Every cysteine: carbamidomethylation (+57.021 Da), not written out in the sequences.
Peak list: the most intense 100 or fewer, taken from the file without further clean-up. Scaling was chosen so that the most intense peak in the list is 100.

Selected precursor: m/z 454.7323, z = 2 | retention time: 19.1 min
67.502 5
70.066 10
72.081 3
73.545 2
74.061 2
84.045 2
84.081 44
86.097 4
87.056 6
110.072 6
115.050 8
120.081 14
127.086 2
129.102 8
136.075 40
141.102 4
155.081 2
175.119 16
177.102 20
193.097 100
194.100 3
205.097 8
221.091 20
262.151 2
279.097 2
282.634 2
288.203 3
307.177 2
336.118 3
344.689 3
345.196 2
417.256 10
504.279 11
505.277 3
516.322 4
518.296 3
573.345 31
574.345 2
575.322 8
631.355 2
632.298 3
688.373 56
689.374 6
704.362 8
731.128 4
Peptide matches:
#1 GYDGVK[GG]R | 0.99
Calculated mass: 907.4512 Da; Bond coverage: 5 of 6; Source protein: Sentrin-specific protease 3 (Senp3, Q9EP97); Location: 431-437; Observed mass: 907.450 Da; Residues whose order the peaks leave open: G1-Y2
Ions assigned: 175.119: y1, 417.256: y2, 516.322: y3, 573.345: y4, 688.373: y5, 344.689: y5(2+), 221.091: b2, 336.118: b3, 193.097: a2, 279.097: int. YD, 72.081: immonium V, 136.075: immonium Y, 194.100: a2+i, 574.345: y4+i, 689.374: y5+i

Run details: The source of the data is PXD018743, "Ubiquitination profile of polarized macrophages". Sample organism: Mus musculus. Sample conditions: material: macrophages; treatment: lipopolysaccharide; extract: K-ε-GG ubiquitin remnant peptide enrichment. The sample was digested using trypsin. Instrument: Q Exactive; fragmentation: HCD.